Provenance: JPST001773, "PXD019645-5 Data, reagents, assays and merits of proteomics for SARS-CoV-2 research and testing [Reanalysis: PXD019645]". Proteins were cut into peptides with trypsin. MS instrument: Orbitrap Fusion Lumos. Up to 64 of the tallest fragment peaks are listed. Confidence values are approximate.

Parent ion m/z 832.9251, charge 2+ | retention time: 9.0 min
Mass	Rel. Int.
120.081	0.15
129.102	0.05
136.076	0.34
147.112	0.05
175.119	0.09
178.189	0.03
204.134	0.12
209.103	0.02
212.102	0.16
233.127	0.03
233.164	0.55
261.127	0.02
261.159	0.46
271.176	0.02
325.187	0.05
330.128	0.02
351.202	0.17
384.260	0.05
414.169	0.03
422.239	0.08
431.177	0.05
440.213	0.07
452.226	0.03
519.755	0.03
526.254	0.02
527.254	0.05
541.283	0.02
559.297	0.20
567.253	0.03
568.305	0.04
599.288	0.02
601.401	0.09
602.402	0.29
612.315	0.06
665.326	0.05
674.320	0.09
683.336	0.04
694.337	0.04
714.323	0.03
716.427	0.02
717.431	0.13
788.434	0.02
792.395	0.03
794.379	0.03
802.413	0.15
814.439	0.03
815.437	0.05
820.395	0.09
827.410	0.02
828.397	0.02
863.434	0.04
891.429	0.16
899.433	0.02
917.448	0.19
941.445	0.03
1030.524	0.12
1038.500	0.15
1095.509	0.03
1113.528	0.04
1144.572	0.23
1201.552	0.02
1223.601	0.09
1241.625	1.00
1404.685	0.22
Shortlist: {"FLYPNIDKDHAFGK": "99%"}
Chemical formula: C79H113N19O21; Precursor error: -0.1 ppm; Explained intensity: 71%; Backbone bonds with an ion: 12 of 13; Order not shown by the fragments: F1-L2
Peak assignments:
* 120.08 = imm F
* 129.10 = y1-H2O
* 136.08 = imm Y
* 147.11 = y1
* 204.13 = y2
* 209.10 = HA internal
* 212.10 = PN internal
* 233.16 = a2
* 261.16 = b2
* 325.19 = PNI internal
* 351.20 = y3
* 422.24 = y4
* 440.21 = PNID internal
* 452.23 = KDHA internal
* 559.30 = y5
* 568.31 = PNIDK internal
* 612.32 = y11-H2O^2
* 674.32 = y6
* 683.34 = PNIDKD internal
* 694.34 = y12-NH3^2
* 802.41 = y7
* 863.43 = b7
* 899.43 = y8-H2O
* 917.45 = y8
* 1030.52 = y9
* 1144.57 = y10
* 1241.63 = y11
* 1404.69 = y12